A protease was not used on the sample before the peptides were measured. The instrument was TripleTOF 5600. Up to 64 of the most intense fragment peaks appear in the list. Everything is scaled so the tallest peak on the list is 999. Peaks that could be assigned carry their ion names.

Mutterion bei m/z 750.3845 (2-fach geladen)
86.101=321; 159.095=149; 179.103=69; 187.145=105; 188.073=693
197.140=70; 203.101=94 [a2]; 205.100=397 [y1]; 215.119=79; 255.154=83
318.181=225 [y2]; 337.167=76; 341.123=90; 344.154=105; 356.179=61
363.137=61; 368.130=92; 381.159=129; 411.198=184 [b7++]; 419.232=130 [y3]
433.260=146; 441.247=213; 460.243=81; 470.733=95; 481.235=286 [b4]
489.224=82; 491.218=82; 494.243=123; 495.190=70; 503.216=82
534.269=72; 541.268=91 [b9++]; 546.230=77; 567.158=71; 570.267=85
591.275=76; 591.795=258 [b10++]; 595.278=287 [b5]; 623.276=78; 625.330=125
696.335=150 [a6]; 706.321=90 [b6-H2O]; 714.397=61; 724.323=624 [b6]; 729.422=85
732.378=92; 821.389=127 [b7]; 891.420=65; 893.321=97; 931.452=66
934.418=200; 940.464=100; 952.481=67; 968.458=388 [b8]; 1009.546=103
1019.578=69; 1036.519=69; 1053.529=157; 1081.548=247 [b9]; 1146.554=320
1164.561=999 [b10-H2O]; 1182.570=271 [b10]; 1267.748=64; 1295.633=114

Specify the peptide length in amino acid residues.
Number of residues: 12.

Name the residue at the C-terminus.
It is tryptophan (W).

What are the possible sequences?
1) TEIHNEPFLTLW, 0.99

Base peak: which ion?
For m/z 1164.561, the assignment is b10-H2O: the first 10 residues (TEIHNEPFLT), charge 1+ after loss of water.